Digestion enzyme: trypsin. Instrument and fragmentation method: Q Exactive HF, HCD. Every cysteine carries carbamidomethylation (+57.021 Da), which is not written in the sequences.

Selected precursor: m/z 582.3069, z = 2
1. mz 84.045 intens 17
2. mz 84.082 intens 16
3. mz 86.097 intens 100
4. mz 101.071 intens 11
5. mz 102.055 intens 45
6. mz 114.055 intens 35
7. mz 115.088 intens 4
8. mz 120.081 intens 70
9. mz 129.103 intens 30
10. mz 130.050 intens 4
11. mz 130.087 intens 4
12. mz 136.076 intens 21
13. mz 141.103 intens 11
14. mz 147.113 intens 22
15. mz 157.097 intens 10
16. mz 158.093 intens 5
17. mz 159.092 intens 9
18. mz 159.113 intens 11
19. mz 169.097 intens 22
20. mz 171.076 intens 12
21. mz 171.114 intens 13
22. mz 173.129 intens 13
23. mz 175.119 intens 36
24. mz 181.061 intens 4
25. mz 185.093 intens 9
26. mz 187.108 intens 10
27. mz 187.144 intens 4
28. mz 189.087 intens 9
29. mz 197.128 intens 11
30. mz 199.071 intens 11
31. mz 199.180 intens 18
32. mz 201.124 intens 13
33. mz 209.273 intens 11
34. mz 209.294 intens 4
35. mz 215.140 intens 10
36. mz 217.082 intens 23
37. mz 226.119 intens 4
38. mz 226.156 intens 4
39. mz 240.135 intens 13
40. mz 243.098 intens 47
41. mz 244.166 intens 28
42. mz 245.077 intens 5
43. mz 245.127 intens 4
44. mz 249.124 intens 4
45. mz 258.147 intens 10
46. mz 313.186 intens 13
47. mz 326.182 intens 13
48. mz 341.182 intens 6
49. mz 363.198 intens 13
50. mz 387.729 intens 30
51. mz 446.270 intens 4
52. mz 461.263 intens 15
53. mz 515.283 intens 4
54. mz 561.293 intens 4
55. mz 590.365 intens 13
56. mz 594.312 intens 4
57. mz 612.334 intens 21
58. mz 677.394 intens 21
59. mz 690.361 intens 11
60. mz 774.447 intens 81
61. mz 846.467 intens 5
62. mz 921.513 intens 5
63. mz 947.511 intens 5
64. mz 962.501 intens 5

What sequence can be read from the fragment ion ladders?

The uncharged mass of the precursor at m/z 582.3069 (2+) is 1162.599 Da.

y ions read from the C-terminal end; the starting point is water plus a proton (19.018):
y1 175.119: +156.101 = R
y3 363.198: +188.079 = a gap that may be G + M, or S + T (this step gives no order)
y5 590.365: +227.167 = a gap that may be K + V (this step gives no order)
y6 677.394: +87.029 = S
y7 774.447: +97.053 = P
y8 921.513: +147.066 = F
What remains between the final y ion and the whole peptide (MH+)? 242.09 = a gap that may be N + Q (this step gives no order)

b series, read from the N-terminus, beginning at a proton (1.007):
b1 114.055: +113.048 = A with the terminal +42.01
b2 243.098: +129.043 = E

These steps get as far as (+42.01)-AEFPS{227.167}{188.079}R, leaving the gaps open.

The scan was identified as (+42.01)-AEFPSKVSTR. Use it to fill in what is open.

KV weighs 227.163, for the gap of 227.167.
ST weighs 188.080, for the gap of 188.079.
The peptide's calculated mass is 1162.598 Da.

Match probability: 99%
Peak labels: 84.045 E-H2O immonium; 84.082 K-NH3 immonium; 102.055 E immonium; 114.055 b1; 120.081 F immonium; 158.093 y1-NH3; 175.119 y1; 243.098 b2; 313.186 PSK internal; 363.198 y3; 387.729 y7(2+); 461.263 y8(2+); 590.365 y5; 677.394 y6; 774.447 y7; 921.513 y8